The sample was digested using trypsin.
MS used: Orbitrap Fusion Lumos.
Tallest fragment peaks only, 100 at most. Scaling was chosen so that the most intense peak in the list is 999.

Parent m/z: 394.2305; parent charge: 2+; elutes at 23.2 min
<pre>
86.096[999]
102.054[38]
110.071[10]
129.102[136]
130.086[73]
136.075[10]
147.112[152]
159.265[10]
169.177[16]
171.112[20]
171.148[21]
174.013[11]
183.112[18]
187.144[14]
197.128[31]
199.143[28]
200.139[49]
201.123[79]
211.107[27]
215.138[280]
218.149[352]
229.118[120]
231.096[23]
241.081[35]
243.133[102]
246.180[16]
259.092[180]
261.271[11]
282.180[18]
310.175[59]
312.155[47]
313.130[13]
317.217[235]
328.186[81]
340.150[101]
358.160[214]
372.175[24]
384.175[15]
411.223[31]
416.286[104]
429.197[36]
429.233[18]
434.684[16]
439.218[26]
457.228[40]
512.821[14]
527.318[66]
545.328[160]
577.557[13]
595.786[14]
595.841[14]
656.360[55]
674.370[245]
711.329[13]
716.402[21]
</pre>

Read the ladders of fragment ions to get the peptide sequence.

Given a precursor m/z of 394.2305 and a charge of 2+, the neutral mass equals 786.446 Da.

Start at 19.018 (water plus a proton) and follow the y series from the C-terminus:
y1 147.112: +128.094 = K
y2 218.149: +71.037 = A
y3 317.217: +99.068 = V
y4 416.286: +99.069 = V
y5 545.328: +129.042 = E
y6 674.370: +129.042 = E
Step from the last y ion to MH+: 113.08 = L/I

b series (read from the N-terminus; start 1.007, a proton):
b2 243.133: +242.126 = a gap (could be E + L/I, or K + N, in either order)
b3 372.175: +129.042 = E

This spectrum was matched to IEEVVAK, which has a computed mass of 786.449 Da. Telling L from I takes more than these masses.

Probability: 0.85
Close rivals: LEEVVAK, probability 0.15
Ions assigned (first sequence): 86.096 -> L/I immonium | 102.054 -> E immonium | 129.102 -> y(1)-H2O | 130.086 -> y(1)-NH3 | 147.112 -> y(1) | 171.112 -> int VA | 171.148 -> int VV-CO | 199.143 -> int VV | 200.139 -> y(2)-H2O | 201.123 -> y(2)-NH3 | 211.107 -> int EV-H2O | 215.138 -> a(2) | 218.149 -> y(2) | 229.118 -> int EV | 231.096 -> int EE-CO | 241.081 -> int EE-H2O | 243.133 -> b(2) | 259.092 -> int EE | 310.175 -> int EVV-H2O | 317.217 -> y(3) | 328.186 -> int EVV | 340.150 -> int EEV-H2O | 358.160 -> int EEV | 372.175 -> b(3) | 416.286 -> y(4) | 457.228 -> int EEVV | 527.318 -> y(5)-H2O | 545.328 -> y(5) | 656.360 -> y(6)-H2O | 674.370 -> y(6)